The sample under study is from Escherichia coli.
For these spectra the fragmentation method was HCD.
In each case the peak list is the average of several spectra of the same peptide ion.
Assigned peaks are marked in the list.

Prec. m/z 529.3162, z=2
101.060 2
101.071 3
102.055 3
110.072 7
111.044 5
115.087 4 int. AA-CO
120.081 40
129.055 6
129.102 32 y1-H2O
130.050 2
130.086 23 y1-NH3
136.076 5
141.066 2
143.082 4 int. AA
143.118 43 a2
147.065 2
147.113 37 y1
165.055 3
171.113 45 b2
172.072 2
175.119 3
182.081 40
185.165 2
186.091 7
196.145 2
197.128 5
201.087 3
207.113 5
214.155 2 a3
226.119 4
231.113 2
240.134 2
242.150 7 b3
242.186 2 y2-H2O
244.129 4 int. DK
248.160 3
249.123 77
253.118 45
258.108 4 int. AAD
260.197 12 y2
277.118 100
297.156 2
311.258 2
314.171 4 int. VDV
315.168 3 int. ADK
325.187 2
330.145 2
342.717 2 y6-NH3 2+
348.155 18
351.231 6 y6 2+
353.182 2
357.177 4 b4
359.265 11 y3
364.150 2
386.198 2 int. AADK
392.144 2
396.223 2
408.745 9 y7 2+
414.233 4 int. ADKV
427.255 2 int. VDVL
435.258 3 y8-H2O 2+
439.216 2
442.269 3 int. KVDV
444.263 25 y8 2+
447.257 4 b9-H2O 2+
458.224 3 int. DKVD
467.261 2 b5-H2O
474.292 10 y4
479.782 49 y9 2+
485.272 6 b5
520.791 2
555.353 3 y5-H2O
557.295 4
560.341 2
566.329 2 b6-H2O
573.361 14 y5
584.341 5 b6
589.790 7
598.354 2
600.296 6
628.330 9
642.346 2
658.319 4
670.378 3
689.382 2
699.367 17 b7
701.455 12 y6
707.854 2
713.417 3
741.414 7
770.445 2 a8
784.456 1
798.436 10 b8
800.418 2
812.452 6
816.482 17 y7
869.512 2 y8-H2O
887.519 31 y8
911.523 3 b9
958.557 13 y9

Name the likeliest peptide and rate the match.
VAADKVDVLK
Chance of being right: 0.99

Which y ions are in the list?
y1, y2, y3, y4, y5, y6, y7, y8 and y9.

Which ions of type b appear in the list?
b2, b3, b4, b5, b6, b7, b8 and b9.

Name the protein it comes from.
Cytosol non-specific dipeptidase (pepD, P15288), residues 268 to 277.